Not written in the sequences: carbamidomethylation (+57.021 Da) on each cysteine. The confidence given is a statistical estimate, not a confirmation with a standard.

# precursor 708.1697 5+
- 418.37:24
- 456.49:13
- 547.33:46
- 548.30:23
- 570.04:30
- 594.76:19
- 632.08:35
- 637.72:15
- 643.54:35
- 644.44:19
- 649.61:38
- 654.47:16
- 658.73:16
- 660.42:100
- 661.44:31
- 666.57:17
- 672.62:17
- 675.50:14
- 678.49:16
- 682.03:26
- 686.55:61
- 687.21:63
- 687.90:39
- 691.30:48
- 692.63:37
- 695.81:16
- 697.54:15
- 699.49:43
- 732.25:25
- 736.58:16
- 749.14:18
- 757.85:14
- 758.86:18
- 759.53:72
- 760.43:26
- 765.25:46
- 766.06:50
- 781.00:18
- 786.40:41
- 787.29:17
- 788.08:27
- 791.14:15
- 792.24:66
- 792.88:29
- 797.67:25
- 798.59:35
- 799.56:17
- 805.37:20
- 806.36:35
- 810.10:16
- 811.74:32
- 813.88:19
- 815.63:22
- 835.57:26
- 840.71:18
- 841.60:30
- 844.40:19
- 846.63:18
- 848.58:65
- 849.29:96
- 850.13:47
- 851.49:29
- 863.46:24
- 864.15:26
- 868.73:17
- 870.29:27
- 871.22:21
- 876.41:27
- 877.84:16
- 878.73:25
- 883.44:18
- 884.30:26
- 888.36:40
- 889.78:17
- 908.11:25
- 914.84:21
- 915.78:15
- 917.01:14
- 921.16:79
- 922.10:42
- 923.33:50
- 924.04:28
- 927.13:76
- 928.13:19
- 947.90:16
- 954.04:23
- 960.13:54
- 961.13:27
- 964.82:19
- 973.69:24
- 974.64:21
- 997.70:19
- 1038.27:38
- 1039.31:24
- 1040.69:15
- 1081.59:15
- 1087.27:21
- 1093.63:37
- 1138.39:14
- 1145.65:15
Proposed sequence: GPVKTDTVLPIHAEAPAFTEMSVEQEVLETGIK
Probability: 0.99
Modified residues: none | Formula: C157H254N38O52S | Precursor mass error: +0.0 ppm | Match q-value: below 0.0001 | Precursor neutral mass: 3535.812 Da | Order not shown by the fragments: G1-T7, P10-I11, H12-P16, A17-F18, M21-V23, E24-Q25, T30-K33
Identified fragments: 418.37 is y4, 456.49 is b9++, 547.33 is y5, 649.61 is b19+++, 660.42 is y6, 661.44 is y6 isotope, 692.63 is b20+++, 699.49 is b7, 759.53 is y7, 760.43 is y7 isotope, 765.25 is b22+++ or b15++, 798.59 is b8, 799.56 is b8 isotope, 806.36 is y22+++, 813.88 is b16++, 888.36 is y8, 923.33 is b18++, 927.13 is b26+++, 960.13 is b27+++, 973.69 is b19++, 1038.27 is b20++, 1145.65 is y10

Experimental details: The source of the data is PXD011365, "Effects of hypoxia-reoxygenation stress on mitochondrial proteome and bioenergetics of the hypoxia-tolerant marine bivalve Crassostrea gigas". Organism: Magallana gigas. Proteins were subjected to digestion with trypsin. MS2 resolution: low (0.5 m/z tolerance).